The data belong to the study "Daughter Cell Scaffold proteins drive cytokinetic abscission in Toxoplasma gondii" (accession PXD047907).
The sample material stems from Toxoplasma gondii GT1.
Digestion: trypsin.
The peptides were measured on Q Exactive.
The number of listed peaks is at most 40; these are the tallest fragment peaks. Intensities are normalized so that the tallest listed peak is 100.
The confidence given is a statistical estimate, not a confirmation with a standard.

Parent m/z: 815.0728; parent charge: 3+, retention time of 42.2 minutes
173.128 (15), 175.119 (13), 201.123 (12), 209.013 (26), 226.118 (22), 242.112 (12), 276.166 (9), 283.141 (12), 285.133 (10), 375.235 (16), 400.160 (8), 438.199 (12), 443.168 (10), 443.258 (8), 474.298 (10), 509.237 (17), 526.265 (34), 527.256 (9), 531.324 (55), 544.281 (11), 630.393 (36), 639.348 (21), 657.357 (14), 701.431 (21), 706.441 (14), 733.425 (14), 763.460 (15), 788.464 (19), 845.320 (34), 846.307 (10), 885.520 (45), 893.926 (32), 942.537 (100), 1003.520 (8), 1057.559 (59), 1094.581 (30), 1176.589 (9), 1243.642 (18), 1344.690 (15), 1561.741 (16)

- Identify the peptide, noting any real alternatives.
  * SLGSQALPQGC(+57.02)TWDGPSAVGVVTR [99%]

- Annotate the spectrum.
  y1 175.119, y2 276.166, y3 375.235, y4 474.298, y5 531.324, y6 630.393, y7 701.431, y8 788.464, y9 885.520, y9²⁺ 443.258, y10 942.537, y11 1057.559, y12 1243.642, y13 1344.690, y15 1561.741, y17²⁺ 893.926, b2 201.123, b7 657.357, b6-H2O 526.265, b7-H2O 639.348, a2 173.128, internal PQ 226.118, internal GPS 242.112, internal PQG 283.141, internal PQGC(+57.02) 443.168

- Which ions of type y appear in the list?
  y1, y2, y3, y4, y5, y6, y7, y8, y9, y10, y11, y12, y13, y15 and y17.